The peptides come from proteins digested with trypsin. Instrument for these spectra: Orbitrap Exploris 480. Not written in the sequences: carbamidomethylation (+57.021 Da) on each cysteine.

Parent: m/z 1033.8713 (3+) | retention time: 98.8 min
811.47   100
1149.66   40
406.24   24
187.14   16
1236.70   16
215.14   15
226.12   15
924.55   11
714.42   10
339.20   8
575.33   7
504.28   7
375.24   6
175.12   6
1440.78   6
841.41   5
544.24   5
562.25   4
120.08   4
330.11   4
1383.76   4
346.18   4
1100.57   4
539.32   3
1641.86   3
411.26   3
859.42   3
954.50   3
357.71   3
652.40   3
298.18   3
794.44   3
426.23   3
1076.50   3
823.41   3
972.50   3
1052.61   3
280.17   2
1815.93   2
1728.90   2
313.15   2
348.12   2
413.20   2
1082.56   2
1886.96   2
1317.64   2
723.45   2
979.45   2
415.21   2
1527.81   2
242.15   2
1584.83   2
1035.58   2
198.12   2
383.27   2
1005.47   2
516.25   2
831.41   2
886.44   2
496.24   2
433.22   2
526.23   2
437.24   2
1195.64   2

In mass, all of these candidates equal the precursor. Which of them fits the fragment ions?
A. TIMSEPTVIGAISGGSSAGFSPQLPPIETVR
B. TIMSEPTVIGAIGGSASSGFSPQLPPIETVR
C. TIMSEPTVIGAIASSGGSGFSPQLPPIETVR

C

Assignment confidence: almost certain
Identified fragments:
- 120.08: immonium F
- 175.12: y1
- 187.14: a2
- 198.12: int PQ-CO
- 215.14: b2
- 226.12: int PQ
- 242.15: int QL
- 280.17: int PTV-H2O
- 298.18: int PTV
- 313.15: int SPQ
- 330.11: int MSE-H2O
- 339.20: int PQL
- 346.18: b3
- 348.12: int MSE
- 357.71: y6²⁺
- 375.24: y3
- 406.24: y7²⁺
- 411.26: int PTVI
- 415.21: b4-H2O
- 426.23: int SPQL
- 433.22: b4
- 437.24: int PPIE
- 504.28: y4
- 539.32: int PTVIGA
- 544.24: b5-H2O
- 562.25: b5
- 575.33: y10²⁺
- 714.42: y6
- 794.44: y7-NH3
- 811.47: y7
- 841.41: b8-H2O
- 859.42: b8
- 924.55: y8
- 954.50: b9-H2O
- 972.50: b9
- 1035.58: y9-NH3
- 1052.61: y9
- 1082.56: b11-H2O
- 1100.57: b11
- 1149.66: y10
- 1195.64: b12-H2O
- 1236.70: y11
- 1383.76: y12
- 1440.78: y13
- 1527.81: y14
- 1584.83: y15
- 1641.86: y16
- 1728.90: y17
- 1815.93: y18
- 1886.96: y19